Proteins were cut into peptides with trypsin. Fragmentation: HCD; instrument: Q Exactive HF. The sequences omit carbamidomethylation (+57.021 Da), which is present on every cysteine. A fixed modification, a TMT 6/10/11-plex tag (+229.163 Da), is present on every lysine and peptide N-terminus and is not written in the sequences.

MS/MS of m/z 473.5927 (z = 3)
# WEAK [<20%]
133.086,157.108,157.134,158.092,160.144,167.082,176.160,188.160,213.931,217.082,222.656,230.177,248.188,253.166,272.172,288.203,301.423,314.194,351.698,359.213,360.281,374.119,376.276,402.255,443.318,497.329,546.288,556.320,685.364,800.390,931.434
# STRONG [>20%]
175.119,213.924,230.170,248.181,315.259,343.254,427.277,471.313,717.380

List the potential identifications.
LQMDEELRR [very strong]

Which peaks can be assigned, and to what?
157.108 (y1-H2O) | 158.092 (y1-NH3) | 175.119 (y1) | 222.656 (y3^2) | 230.170 (intact tag) | 314.194 (y2-NH3) | 315.259 (a1) | 343.254 (b1) | 351.698 (y5^2) | 374.119 (internal-DEE) | 427.277 (y3-NH3) | 443.318 (a2) | 471.313 (b2) | 556.320 (y4-NH3) | 685.364 (y5-NH3) | 717.380 (b4) | 800.390 (y6-NH3) | 931.434 (y7-NH3)

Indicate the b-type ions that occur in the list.
b1, b2 and b4.

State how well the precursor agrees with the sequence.
The computed m/z is 473.5923; the error is therefore +0.9 ppm.